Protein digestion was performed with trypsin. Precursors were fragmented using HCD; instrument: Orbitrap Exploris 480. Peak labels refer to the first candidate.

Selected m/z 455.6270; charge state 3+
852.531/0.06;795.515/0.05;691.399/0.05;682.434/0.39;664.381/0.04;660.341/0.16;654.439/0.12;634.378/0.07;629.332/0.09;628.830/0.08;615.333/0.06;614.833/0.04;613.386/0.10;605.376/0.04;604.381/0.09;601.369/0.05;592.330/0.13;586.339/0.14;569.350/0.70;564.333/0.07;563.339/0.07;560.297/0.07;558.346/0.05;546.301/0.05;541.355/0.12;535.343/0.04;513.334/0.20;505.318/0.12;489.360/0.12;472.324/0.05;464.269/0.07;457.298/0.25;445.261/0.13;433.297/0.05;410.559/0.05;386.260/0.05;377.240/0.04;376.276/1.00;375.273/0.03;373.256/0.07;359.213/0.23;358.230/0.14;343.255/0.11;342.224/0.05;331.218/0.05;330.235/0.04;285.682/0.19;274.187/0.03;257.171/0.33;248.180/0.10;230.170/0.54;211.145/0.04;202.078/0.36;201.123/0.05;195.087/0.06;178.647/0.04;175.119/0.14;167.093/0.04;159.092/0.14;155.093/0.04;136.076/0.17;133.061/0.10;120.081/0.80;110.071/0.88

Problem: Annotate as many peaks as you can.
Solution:
| m/z | ion |
|---|---|
| 376.276 | y1 +K[+229.1629] |
| 513.334 | y2 +H |
| 257.171 | y2++ |
| 285.682 | y3++ +G |
| 342.224 | y4++ +I |
| 359.213 | b1 +[+229.1629]-E |
| 569.350 | b3 +PL |
| 682.434 | b4 +I |
| 795.515 | b5 +I |
| 852.531 | b6 +G |
| 331.218 | a1 |
| 541.355 | a3 |
| 654.439 | a4 |
| 167.093 | internal GH-CO |
| 195.087 | internal GH |
| 211.145 | internal PL |
| 110.071 | Imm-H |
| 230.170 | cleaved tag |

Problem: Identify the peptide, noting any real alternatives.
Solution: [+229.1629]-EPLIIGHK[+229.1629]
Confidence: 0.98
Other contenders: none